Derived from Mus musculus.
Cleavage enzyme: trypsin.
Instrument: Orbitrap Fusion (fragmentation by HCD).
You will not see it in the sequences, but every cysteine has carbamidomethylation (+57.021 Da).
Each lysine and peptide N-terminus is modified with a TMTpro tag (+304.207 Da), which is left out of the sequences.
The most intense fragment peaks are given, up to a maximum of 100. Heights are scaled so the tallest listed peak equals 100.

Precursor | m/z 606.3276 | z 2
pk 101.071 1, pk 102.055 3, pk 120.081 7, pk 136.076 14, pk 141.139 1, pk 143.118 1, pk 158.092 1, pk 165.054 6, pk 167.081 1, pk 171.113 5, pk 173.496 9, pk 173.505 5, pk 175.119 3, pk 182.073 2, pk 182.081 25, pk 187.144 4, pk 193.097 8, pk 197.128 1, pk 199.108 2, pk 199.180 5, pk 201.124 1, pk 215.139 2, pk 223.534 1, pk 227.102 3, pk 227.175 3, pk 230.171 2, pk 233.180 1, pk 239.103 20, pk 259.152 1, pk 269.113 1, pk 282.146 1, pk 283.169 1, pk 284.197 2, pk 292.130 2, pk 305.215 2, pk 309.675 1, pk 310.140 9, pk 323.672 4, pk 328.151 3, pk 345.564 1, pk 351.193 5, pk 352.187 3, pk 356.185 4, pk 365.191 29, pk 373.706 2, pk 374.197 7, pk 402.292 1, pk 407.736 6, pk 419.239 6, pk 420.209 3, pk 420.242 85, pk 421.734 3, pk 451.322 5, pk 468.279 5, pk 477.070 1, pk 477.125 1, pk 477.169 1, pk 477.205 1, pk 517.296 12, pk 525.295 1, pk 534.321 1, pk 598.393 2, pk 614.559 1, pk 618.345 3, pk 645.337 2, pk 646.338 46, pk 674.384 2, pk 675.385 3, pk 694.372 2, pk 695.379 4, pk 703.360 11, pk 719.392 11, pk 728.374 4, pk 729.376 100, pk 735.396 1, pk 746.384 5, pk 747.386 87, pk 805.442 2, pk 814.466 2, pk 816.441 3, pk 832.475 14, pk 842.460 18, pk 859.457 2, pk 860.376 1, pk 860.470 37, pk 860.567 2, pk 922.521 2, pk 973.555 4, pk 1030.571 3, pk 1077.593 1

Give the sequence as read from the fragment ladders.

The precursor is at m/z 606.3276, its charge is 2+, and its neutral mass is 1210.641 Da.

The y series goes from the C-terminus, and its starting value is water plus a proton (19.018):
y1 182.081: +163.063 = Y
y2 239.103: +57.022 = G
y3 352.187: +113.084 = L/I
Taking the last y ion from MH+ leaves 859.46 = an unread stretch

b fragments, read from the N-terminus, starting with one proton (1.007):
b1 420.242: +419.235 = D with the terminal +304.21
b2 517.296: +97.054 = P
b3 646.338: +129.042 = E
b4 747.386: +101.048 = T
b5 860.470: +113.084 = L/I
b6 973.555: +113.085 = L/I
b7 1030.571: +57.016 = G
Taking water and the last b ion from MH+ leaves 163.07 = Y

The matching peptide is DPETLLGY; 1210.641 Da is its calculated mass. These steps cannot tell L from I.

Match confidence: 0.99
Annotated peaks:
* 102.055 = Imm-E
* 136.076 = Imm-Y
* 143.118 = int(LG-CO)
* 171.113 = int(LG)
* 182.081 = y1
* 187.144 = int(TL-CO)
* 197.128 = int(TL-H2O)
* 199.108 = int(PE-CO)
* 199.180 = int(LL-CO)
* 215.139 = int(TL)
* 227.102 = int(PE)
* 227.175 = int(LL)
* 239.103 = y2
* 284.197 = int(LLG)
* 305.215 = whole tag
* 310.140 = int(PET-H2O)
* 328.151 = int(PET)
* 352.187 = y3
* 420.242 = b1
* 517.296 = b2
* 618.345 = a3
* 646.338 = b3
* 719.392 = a4
* 729.376 = b4-H2O
* 747.386 = b4
* 832.475 = a5
* 842.460 = b5-H2O
* 860.470 = b5
* 973.555 = b6
* 1030.571 = b7